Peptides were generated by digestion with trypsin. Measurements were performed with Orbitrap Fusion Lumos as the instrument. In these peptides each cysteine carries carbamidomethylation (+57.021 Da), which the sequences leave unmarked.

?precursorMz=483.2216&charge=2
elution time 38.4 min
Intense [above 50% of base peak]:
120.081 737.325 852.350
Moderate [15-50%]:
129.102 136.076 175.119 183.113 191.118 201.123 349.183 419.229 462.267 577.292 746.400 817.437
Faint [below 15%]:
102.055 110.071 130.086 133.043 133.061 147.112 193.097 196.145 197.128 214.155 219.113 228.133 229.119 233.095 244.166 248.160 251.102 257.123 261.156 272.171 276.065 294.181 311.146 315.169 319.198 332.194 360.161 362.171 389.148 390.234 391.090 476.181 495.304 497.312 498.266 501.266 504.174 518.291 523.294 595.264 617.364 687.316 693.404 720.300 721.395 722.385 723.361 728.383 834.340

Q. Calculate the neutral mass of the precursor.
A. 964.429 Da, from (m/z − 1.00728) × 2.

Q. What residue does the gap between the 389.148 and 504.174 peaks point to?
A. Spacing 115.026 -> aspartate (D), residue mass 115.027.

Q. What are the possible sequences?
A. LDCDLSSR (0.99)

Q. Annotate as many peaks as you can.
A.
ion	m/z
immonium C(cam)	133.043
y1	175.119
a2	201.123
b2	229.119
int(DC)	276.065
y3	349.183
y6-H2O++	360.161
b3	389.148
int(DCD)	391.090
y4	462.267
a4	476.181
b4	504.174
y5	577.292
y6-NH3	720.300
y6	737.325
y7-H2O	834.340
y7	852.350
Probably co-isolated: FAEVQAATK (2+), giving y1 147.112, b2 219.113, y2 248.160, y3 319.198, y4 390.234, y5 518.291, y6 617.364, y7 746.400, y8 817.437